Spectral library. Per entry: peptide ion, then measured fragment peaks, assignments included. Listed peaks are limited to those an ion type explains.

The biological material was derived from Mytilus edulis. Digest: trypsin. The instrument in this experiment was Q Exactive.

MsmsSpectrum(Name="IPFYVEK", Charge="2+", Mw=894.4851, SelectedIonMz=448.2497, ms2=[(70.065,30,"imm. P"),(72.081,5,"imm. V"),(84.044,3,"imm. E-H2O"),(84.081,8,"imm. K-NH3"),(86.096,100,"imm. L/I"),(102.055,2,"imm. E"),(120.080,9,"imm. F"),(129.102,9,"y1-H2O"),(130.085,5,"y1-NH3"),(136.075,5,"imm. Y"),(147.112,6,"y1"),(211.143,2,"b2"),(217.133,9,"internal-PF-CO"),(245.126,9,"internal-PF"),(258.144,4,"y2-H2O"),(276.154,5,"y2"),(283.143,2,"internal-FY-CO"),(311.136,3,"internal-FY"),(375.223,7,"y3"),(391.705,13,"y6²⁺"),(408.189,8,"internal-PFY"),(507.259,2,"internal-PFYV"),(538.286,9,"y4"),(685.351,9,"y5"),(782.396,11,"y6")])
Confidence in the match: confident

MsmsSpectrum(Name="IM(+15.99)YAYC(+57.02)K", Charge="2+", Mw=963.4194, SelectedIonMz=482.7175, ms2=[(84.081,30,"imm. K-NH3"),(86.097,100,"imm. L/I"),(129.102,32,"y1-H2O"),(130.086,14,"y1-NH3"),(133.043,11,"imm. C(cam)"),(136.075,25,"imm. Y"),(147.112,17,"y1"),(197.128,10,"b2-CH4SO"),(307.142,31,"y2"),(382.141,6,"internal-M(+15.99)YA"),(398.171,6,"internal-YAY"),(470.205,17,"y3"),(541.243,11,"y4"),(704.304,16,"y5"),(787.342,8,"y6-CH4SO")])
Confidence in the match: confident

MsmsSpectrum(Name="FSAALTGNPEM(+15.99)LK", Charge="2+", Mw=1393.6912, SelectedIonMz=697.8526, ms2=[(120.080,100,"imm. F"),(129.102,39,"y1-H2O"),(130.086,12,"y1-NH3"),(147.113,16,"y1"),(159.076,11,"internal-SA"),(187.143,10,"internal-LT-CO"),(207.112,21,"a2"),(215.138,10,"internal-LT"),(217.096,59,"b2-H2O"),(230.113,26,"internal-SAA"),(233.130,11,"internal-M(+15.99)L-CO"),(235.107,18,"b2"),(261.124,12,"internal-M(+15.99)L"),(288.133,79,"b3-H2O"),(306.144,36,"b3"),(349.187,10,"a4"),(359.169,10,"b4-H2O"),(374.136,16,"internal-PEM(+15.99)"),(377.181,29,"b4"),(407.231,10,"y3"),(569.326,39,"y5-CH4SO"),(633.326,61,"y5"),(740.390,37,"y7-CH4SO"),(804.390,41,"y7"),(841.436,52,"y8-CH4SO"),(905.436,73,"y8"),(954.519,26,"y9-CH4SO"),(1018.517,32,"y9"),(1025.552,10,"y10-CH4SO"),(1026.549,11,"y10-CH4SO isotope"),(1089.547,12,"y10")])
Confidence in the match: confident